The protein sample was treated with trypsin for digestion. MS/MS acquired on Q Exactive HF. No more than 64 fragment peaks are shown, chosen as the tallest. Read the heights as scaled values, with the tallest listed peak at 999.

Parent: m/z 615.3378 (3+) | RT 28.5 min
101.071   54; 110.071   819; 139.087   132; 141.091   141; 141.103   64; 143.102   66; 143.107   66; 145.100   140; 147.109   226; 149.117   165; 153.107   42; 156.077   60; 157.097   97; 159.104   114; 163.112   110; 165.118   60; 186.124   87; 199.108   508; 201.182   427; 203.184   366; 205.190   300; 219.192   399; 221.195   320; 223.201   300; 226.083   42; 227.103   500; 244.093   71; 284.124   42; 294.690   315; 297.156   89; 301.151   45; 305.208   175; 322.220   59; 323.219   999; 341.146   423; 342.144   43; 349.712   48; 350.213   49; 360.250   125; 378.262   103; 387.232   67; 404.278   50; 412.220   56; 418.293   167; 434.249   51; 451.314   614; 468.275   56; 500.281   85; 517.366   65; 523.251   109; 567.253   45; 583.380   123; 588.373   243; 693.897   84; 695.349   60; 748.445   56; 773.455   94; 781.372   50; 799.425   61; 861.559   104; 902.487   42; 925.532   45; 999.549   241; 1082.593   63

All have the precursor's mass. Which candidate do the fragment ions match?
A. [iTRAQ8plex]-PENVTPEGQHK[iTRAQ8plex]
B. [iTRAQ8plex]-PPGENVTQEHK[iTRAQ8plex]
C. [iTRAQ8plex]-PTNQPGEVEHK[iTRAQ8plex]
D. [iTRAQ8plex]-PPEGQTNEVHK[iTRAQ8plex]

The answer is [iTRAQ8plex]-PENVTPEGQHK[iTRAQ8plex], option A. Number of matched b and y ions: 8 for A, 5 for B, 3 for C and 3 for D.

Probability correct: 95%
Peak labels: 451.314 [y1], 588.373 [y2], 294.690 [y2 2+], 773.455 [y4], 387.232 [y4 2+], 902.487 [y5], 999.549 [y6], 500.281 [y6 2+], 350.213 [y3-NH3 2+], 1082.593 [y7-H2O], 284.124 [int. PEG], 412.220 [int. NVTP], 101.071 [Q immonium], 110.071 [H immonium], 305.208 [intact tag]